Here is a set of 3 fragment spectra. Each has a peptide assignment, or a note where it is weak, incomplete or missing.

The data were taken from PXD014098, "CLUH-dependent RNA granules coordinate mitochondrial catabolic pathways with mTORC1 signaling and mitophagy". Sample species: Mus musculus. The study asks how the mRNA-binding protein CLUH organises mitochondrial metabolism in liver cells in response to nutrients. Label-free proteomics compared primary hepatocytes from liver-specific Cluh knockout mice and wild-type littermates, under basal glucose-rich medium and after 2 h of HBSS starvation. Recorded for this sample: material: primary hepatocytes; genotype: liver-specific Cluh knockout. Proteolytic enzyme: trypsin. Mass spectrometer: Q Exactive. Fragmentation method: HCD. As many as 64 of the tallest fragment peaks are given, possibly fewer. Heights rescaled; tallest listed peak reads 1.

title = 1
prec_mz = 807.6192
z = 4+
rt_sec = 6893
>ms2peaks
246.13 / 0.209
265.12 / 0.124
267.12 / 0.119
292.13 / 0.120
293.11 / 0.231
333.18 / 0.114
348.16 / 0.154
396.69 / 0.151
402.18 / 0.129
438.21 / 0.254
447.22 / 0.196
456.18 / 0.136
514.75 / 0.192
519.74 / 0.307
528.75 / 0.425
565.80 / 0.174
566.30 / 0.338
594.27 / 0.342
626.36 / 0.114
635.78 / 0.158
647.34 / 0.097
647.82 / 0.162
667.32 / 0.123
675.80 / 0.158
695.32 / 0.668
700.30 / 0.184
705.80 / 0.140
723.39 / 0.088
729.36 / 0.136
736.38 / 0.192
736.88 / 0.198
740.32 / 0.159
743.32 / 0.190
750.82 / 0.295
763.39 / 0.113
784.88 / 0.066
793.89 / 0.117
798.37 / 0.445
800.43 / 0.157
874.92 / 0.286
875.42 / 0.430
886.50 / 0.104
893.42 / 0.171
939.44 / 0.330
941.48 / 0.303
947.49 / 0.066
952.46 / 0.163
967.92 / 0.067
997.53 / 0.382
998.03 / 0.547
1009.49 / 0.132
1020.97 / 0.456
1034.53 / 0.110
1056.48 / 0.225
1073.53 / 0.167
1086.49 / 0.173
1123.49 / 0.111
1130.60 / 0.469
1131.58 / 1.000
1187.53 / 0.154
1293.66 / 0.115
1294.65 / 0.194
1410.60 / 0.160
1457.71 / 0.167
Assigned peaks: y(5)+ = 626.36; y(7)+ = 800.43; y(8)+ = 947.49; y(9)+ = 1034.53; y(10)+ = 1131.58; y(10)++ = 566.30; y(11)+ = 1294.65; y(11)++ = 647.82; y(12)+ = 1457.71; y(12)++ = 729.36; y(14)++ = 874.92; y(15)++ = 939.44; y(16)++ = 1020.97; y(17)++ = 1086.49; b(7)+ = 695.32; b(7)++ = 348.16; b(8)++ = 396.69; b(9)+ = 893.42; b(9)++ = 447.22; b(10)+ = 1056.48; b(10)++ = 528.75; b(11)+ = 1187.53; b(11)++ = 594.27; b(12)++ = 675.80; b(13)++ = 740.32; y(13)-NH3++ = 784.88; b(3)-H2O+ = 333.18; b(9)-H2O+ = 875.42; b(9)-H2O++ = 438.21; b(10)-H2O++ = 519.74; internal-TY = 265.12; internal-YQ = 292.13; internal-YE = 293.11; internal-YEY = 456.18
Likeliest peptide: GHRDTGAPTYMYEYQYYPSFSSPQ[Deamidated]RPK
Posterior probability: 95%
Alternatives: nothing close
Mods: deamidation on Q24
Molecular formula: C146H203N37O45S
Monoisotopic mass: 3226.4454 Da
Error: +0.7 ppm
Bond coverage: 14 of 26
Species: Mus musculus

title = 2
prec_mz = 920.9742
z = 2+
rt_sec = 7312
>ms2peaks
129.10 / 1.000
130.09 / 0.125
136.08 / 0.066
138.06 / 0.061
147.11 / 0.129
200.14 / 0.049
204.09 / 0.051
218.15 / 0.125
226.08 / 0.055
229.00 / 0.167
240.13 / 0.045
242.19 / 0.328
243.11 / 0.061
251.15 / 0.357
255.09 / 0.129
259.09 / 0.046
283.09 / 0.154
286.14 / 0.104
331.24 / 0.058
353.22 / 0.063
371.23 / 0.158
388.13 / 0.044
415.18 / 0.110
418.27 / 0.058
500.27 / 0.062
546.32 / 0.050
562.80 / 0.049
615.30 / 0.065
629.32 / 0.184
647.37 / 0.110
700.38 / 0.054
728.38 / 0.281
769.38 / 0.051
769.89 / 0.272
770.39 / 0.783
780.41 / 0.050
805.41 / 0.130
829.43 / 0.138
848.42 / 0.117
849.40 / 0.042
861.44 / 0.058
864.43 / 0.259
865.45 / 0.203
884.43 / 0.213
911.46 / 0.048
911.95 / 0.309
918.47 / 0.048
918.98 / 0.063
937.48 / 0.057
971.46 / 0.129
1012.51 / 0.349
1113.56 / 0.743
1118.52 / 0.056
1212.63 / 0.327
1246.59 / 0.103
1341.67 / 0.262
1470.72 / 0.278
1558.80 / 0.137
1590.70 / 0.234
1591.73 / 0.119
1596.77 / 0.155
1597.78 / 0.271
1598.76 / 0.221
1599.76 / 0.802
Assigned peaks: y(1)+ = 147.11; y(2)+ = 218.15; y(3)+ = 331.24; y(4)+ = 418.27; y(5)+ = 546.32; y(6)+ = 647.37; y(7)+ = 865.45; y(8)+ = 1012.51; y(9)+ = 1113.56; y(10)+ = 1212.63; y(11)+ = 1341.67; y(12)+ = 1470.72; y(13)+ = 1599.76; y(14)++ = 864.43; b(2)+ = 242.19; b(3)+ = 371.23; b(4)+ = 500.27; b(5)+ = 629.32; b(6)+ = 728.38; b(7)+ = 829.43; y(1)-H2O+ = 129.10; y(1)-NH3+ = 130.09; y(2)-H2O+ = 200.14; y(7)-NH3+ = 848.42; b(3)-H2O+ = 353.22; a(6)+ = 700.38; internal-EE = 259.09; internal-EEE = 388.13
Likeliest peptide: LKEEEVTFW[Dioxidation]TQSLAK
Posterior probability: 90%
Alternatives: nothing close
Mods: dioxidation on W9
Molecular formula: C83H129N19O28
Monoisotopic mass: 1839.9254 Da
Error: +4.6 ppm
Bond coverage: 14 of 14
Species: Mus musculus

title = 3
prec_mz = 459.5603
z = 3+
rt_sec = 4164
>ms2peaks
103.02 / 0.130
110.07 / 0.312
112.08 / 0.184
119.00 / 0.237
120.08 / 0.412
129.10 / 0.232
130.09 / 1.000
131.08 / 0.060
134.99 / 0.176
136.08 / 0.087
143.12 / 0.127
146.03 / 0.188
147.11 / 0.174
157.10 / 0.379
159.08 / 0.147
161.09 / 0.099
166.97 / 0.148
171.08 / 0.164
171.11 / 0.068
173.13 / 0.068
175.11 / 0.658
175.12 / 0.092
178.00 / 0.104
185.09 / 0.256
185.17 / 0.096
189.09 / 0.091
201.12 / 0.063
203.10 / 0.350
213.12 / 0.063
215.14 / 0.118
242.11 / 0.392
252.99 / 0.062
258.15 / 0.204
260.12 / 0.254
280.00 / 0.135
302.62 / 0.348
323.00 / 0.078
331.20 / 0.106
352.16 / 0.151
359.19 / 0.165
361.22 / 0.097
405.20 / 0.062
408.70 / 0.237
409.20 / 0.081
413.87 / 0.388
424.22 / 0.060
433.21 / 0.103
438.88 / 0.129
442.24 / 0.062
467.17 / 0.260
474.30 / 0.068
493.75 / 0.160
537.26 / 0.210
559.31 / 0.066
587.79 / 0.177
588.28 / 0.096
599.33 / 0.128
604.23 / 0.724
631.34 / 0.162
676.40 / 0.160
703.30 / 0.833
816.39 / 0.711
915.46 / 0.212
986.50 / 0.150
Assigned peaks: none
Likeliest peptide: unidentified